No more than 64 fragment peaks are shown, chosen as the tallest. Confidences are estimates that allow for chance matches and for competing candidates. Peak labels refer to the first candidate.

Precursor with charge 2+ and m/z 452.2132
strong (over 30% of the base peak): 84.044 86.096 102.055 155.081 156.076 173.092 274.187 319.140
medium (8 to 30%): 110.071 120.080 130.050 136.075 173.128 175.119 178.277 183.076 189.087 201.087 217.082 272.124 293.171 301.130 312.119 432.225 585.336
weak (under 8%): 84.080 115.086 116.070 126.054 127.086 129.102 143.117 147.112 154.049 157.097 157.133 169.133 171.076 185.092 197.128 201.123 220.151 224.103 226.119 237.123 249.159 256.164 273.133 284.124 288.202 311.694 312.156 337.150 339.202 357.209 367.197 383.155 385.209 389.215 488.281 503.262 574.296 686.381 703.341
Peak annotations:
156.076,y1
319.140,y2
432.225,y3
503.262,y4
574.296,y5
703.341,y6
201.087,b2
301.130,y2-H2O
183.076,b2-H2O
312.119,b3-H2O
383.155,b4-H2O
102.055,a1
173.092,a2
256.164,internal AAI
272.124,internal AEA
385.209,internal EAAI
84.044,Imm-E-H2O
86.096,Imm-L/I
110.071,Imm-H
136.075,Imm-Y
Best hit: EAEAAIYH
Certainty: very high
PTMs: none
Chemical formula: C40H58N10O14
Bond coverage: 6 of 7
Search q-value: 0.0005
Protein: Pyruvate kinase PKM (PKM, P14618)
Position in protein: 384-391
Neutral mass: 902.412 Da

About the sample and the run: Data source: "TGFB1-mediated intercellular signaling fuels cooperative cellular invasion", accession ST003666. Organism(s): Homo sapiens. The study asks how leader and follower cell subpopulations, isolated from a collectively invading cancer cell population by image-guided selection (SaGA), communicate during cooperative invasion. Conditioned media from the two subpopulations were compared by label-free proteomics to define differences in their secreted proteins. Recorded for this sample: material: conditioned medium; strain: leader subpopulation. Enzyme: trypsin. Fragmentation: HCD; instrument: Thermo Orbitrap Fusion Lumos Tribrid.